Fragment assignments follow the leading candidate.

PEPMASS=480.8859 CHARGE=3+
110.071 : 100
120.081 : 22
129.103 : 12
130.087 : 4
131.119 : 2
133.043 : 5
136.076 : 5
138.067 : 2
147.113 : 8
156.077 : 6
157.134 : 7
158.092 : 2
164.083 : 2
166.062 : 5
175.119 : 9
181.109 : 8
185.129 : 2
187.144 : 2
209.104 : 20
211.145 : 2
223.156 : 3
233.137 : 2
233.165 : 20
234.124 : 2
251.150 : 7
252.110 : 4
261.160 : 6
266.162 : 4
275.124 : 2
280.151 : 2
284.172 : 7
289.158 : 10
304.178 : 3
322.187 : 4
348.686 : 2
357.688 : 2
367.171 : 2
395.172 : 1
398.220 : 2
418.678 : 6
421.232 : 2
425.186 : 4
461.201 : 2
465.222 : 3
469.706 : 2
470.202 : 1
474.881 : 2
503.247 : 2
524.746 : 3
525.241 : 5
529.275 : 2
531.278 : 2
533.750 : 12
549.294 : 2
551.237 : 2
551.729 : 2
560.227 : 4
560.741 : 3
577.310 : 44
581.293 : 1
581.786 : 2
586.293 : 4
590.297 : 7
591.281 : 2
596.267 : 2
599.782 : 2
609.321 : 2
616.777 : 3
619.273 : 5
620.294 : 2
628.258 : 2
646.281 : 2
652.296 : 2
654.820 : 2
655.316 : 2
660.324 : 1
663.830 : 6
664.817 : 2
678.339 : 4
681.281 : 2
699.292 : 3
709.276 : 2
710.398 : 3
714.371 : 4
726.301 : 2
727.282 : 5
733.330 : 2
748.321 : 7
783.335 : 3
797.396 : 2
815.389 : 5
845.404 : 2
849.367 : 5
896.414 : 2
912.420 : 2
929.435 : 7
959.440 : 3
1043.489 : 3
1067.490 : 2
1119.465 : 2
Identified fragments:
mz,ion
175.119,y1 +R
322.187,y2 +F
533.750,y9²⁺
959.440,b10
1119.465,b11 +C[Carbamidomethyl]
158.092,y1-NH3
304.178,y2-H2O
849.367,y7-NH3
425.186,y7-NH3²⁺
524.746,y9-H2O²⁺
525.241,y9-NH3²⁺
474.881,precursor-H2O³⁺
120.081,imm F
133.043,imm C(cam)
Putative peptide: ETGSISAPSEC[Carbamidomethyl]FR
Conf.: 40%
Other possibilities: -
Precursor neutral mass: 1439.636 Da

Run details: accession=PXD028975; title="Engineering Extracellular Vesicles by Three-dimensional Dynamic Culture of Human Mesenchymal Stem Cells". Organism of origin: Homo sapiens. The protein sample was treated with trypsin for digestion. MS used: Q Exactive HF.